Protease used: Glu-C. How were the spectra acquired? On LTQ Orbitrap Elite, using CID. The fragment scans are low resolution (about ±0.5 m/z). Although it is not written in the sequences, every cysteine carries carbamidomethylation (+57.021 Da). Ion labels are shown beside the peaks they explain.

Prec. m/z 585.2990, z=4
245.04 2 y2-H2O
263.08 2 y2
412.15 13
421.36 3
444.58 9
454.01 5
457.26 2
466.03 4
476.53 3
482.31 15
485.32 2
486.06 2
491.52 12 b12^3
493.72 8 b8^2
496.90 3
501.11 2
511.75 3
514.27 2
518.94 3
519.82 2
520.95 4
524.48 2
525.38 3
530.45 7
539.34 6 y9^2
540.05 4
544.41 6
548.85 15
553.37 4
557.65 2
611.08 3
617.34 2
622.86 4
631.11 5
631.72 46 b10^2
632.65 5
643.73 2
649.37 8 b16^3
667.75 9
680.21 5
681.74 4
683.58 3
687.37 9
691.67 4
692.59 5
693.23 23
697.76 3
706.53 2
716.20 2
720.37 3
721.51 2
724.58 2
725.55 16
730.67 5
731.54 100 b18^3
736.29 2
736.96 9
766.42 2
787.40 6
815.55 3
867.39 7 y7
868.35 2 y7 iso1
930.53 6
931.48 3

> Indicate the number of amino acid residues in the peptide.
It contains 19 residues.

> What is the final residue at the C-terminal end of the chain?
Glutamate, symbol E.

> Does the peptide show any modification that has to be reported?
Yes. Modification(s): cyclisation to pyroglutamate on the N-terminus.

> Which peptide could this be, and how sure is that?
1) [Gln->pyro-Glu]-QRIKSNFKYIPLTKEDMDE: very high, 98%

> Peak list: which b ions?
b8, b10, b12, b16 and b18.

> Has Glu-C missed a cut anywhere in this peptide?
Uncut after E15; total 1.

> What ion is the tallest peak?
The peak at m/z 731.54 is assigned to b18^3, which represents the first 18 residues (QRIKSNFKYIPLTKEDMD), charge 3+.